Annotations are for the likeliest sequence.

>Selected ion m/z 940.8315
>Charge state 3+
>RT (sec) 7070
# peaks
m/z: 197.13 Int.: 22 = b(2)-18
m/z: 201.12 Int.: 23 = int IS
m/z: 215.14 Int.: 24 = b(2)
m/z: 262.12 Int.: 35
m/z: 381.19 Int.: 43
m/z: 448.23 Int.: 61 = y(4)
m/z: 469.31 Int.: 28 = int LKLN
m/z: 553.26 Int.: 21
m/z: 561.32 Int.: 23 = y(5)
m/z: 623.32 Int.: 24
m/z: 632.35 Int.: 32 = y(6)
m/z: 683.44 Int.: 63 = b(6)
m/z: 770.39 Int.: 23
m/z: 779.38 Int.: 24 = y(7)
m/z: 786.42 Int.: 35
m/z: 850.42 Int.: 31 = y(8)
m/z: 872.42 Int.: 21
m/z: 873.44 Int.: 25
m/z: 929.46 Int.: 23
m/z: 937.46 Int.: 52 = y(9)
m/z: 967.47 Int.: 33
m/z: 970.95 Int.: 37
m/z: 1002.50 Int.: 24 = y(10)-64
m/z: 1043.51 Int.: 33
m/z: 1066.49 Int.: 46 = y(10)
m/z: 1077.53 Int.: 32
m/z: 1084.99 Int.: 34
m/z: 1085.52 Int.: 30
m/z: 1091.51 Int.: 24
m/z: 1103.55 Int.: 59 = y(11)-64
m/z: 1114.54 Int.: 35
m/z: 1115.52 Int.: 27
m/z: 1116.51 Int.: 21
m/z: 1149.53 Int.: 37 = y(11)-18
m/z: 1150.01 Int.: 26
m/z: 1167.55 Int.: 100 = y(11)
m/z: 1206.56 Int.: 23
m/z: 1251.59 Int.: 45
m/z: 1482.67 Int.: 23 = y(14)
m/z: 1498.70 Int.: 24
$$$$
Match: TLKLNIPVISAGMDTVTESAM[Oxidation]AIAMAR
Estimated probability: 90%
Alternative assignments: none found
Formula: C120H210N32O39S3
Error: +4.7 ppm
Backbone bonds with an ion: 11 of 26
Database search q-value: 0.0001
Source protein: Inosine-5'-monophosphate dehydrogenase (guaB, A0ABM5M3C1)
Protein positions: 39-65
Organism: Bacillus atrophaeus
Observed mass: 2819.473 Da
Stretches of unproven order: T1-L2, K3-I6, P7-M13, D14-V16, A24-R27

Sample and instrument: The sample was prepared from Bacillus atrophaeus ATCC 9372. Conditions of this sample: strain: ATCC 9372; material: spores; extract: SDS-PAGE single band, trypsin digest. The proteins underwent trypsin digestion. Data were collected on Q Exactive HF.